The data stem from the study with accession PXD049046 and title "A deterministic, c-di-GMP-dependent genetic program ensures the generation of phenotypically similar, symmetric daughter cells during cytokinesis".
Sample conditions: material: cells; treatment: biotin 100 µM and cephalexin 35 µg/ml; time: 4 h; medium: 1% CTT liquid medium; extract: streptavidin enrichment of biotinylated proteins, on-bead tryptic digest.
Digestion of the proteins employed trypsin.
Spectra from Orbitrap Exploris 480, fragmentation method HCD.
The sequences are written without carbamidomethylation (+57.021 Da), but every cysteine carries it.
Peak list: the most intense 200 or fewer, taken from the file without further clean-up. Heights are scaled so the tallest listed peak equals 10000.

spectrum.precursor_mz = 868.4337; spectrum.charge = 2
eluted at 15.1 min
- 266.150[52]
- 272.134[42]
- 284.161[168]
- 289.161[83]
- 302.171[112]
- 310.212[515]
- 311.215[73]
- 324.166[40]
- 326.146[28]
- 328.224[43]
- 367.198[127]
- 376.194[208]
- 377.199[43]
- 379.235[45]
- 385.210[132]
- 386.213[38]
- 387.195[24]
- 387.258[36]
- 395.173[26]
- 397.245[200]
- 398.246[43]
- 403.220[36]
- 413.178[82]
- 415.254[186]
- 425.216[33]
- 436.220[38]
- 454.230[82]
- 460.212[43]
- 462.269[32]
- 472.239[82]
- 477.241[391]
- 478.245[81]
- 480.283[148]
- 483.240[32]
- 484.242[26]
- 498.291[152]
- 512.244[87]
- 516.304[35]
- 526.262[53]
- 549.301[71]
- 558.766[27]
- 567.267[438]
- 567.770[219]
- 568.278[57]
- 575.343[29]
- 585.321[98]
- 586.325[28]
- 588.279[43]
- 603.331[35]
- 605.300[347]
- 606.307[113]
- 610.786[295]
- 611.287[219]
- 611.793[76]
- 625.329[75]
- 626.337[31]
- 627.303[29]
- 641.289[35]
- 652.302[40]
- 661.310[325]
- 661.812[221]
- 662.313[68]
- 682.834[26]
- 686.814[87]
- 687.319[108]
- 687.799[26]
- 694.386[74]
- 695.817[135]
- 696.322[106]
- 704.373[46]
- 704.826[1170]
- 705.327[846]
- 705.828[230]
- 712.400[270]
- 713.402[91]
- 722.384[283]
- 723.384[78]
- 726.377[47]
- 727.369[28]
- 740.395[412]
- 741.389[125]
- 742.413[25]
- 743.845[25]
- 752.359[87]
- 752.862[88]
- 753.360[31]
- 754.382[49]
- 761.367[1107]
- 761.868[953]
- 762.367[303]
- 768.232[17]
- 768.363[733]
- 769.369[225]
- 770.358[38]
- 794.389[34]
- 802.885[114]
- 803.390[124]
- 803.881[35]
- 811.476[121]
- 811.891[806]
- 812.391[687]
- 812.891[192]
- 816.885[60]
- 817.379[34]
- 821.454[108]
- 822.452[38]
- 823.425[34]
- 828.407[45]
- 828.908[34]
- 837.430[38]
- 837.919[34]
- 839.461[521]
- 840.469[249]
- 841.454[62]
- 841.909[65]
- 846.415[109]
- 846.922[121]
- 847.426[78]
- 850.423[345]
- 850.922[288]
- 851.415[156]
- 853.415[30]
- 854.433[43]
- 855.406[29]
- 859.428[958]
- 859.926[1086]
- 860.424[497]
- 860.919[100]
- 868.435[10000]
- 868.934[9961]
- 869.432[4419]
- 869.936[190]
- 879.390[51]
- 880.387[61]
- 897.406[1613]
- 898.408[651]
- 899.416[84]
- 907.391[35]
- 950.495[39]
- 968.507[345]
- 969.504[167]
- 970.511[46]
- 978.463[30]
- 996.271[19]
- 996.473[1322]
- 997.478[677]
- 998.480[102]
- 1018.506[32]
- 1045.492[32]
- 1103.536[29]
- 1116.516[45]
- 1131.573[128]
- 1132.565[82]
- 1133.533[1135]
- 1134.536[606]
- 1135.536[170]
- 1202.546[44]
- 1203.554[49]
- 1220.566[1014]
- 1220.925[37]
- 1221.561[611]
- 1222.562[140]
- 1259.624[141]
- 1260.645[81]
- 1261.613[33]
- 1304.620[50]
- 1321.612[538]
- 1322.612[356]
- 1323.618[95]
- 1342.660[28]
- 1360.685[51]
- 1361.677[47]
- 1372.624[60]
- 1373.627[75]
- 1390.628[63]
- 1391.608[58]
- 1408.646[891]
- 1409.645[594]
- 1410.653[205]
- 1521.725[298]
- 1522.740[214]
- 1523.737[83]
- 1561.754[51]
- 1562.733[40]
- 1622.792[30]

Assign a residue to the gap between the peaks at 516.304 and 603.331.
Observed difference: 87.027. Matching residue: serine (S). Residue mass: 87.032.

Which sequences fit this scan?
ITISTSHVEYQTSNR - secure

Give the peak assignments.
[(272.134, "y2-NH3"), (284.161, "internal TIS-H2O"), (289.161, "y2"), (302.171, "internal TIS"), (310.212, "b3-H2O"), (311.215, "b3-H2O isotope"), (324.166, "internal SHV"), (326.146, "internal TSH"), (328.224, "b3"), (376.194, "y3"), (377.199, "y3 isotope"), (387.258, "a4"), (397.245, "b4-H2O"), (398.246, "b4-H2O isotope"), (403.220, "internal TIST"), (413.178, "internal STSH"), (415.254, "b4"), (425.216, "internal TSHV"), (460.212, "y4-NH3"), (477.241, "y4"), (478.245, "y4 isotope"), (498.291, "b5-H2O"), (516.304, "b5"), (567.267, "y9++"), (567.770, "y9++ isotope"), (575.343, "a6"), (585.321, "b6-H2O"), (586.325, "b6-H2O isotope"), (588.279, "y5-NH3"), (603.331, "b6"), (605.300, "y5"), (606.307, "y5 isotope"), (610.786, "y10++"), (611.287, "y10++ isotope"), (611.793, "y10++ 2nd isotope"), (652.302, "y11-H2O++"), (661.310, "y11++"), (661.812, "y11++ isotope"), (662.313, "y11++ 2nd isotope"), (695.817, "y12-H2O++"), (696.322, "y12-H2O++ isotope"), (704.826, "y12++"), (705.327, "y12++ isotope"), (705.828, "y12++ 2nd isotope"), (712.400, "a7"), (713.402, "a7 isotope"), (722.384, "b7-H2O"), (723.384, "b7-H2O isotope"), (740.395, "b7"), (752.359, "y13-H2O++"), (752.862, "y13-NH3++"), (753.360, "y13-NH3++ isotope"), (761.367, "y13++"), (761.868, "y13++ isotope"), (762.367, "y13++ 2nd isotope"), (768.363, "y6"), (769.369, "y6 isotope"), (802.885, "y14-H2O++"), (803.390, "y14-H2O++ isotope"), (811.891, "y14++"), (812.391, "y14++ isotope"), (812.891, "y14++ 2nd isotope"), (821.454, "b8-H2O"), (822.452, "b8-H2O isotope"), (839.461, "b8"), (840.469, "b8 isotope"), (859.428, "prec-H2O++"), (859.926, "prec-H2O++ isotope"), (860.424, "prec-H2O++ 2nd isotope"), (860.919, "prec-H2O++ 3rd isotope"), (868.435, "prec++"), (868.934, "prec++ isotope"), (869.432, "prec++ 2nd isotope"), (869.936, "prec++ 3rd isotope"), (879.390, "y7-H2O"), (880.387, "y7-NH3"), (897.406, "y7"), (898.408, "y7 isotope"), (899.416, "y7 2nd isotope"), (950.495, "b9-H2O"), (968.507, "b9"), (969.504, "b9 isotope"), (970.511, "b9 2nd isotope"), (978.463, "y8-H2O"), (996.473, "y8"), (997.478, "y8 isotope"), (998.480, "y8 2nd isotope"), (1116.516, "y9-NH3"), (1131.573, "b10"), (1133.533, "y9"), (1134.536, "y9 isotope"), (1135.536, "y9 2nd isotope"), (1202.546, "y10-H2O"), (1203.554, "y10-H2O isotope"), (1220.566, "y10"), (1221.561, "y10 isotope"), (1222.562, "y10 2nd isotope"), (1259.624, "b11"), (1321.612, "y11"), (1322.612, "y11 isotope"), (1323.618, "y11 2nd isotope"), (1342.660, "b12-H2O"), (1360.685, "b12"), (1361.677, "b12 isotope"), (1390.628, "y12-H2O"), (1391.608, "y12-NH3"), (1408.646, "y12"), (1409.645, "y12 isotope"), (1410.653, "y12 2nd isotope"), (1521.725, "y13"), (1522.740, "y13 isotope"), (1523.737, "y13 2nd isotope"), (1561.754, "b14")]

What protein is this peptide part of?
Elongation factor Tu 2 (tuf2, Q1D776), residues 61 to 75 (not unique: other genes encoding it, 1).

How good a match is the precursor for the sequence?
The calculated value is m/z 868.4341, and the resulting error is -0.5 ppm.

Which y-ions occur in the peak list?
y2, y3, y4, y5, y6, y7, y8, y9, y10, y11, y12, y13 and y14.

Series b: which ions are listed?
b3, b4, b5, b6, b7, b8, b9, b10, b11, b12 and b14.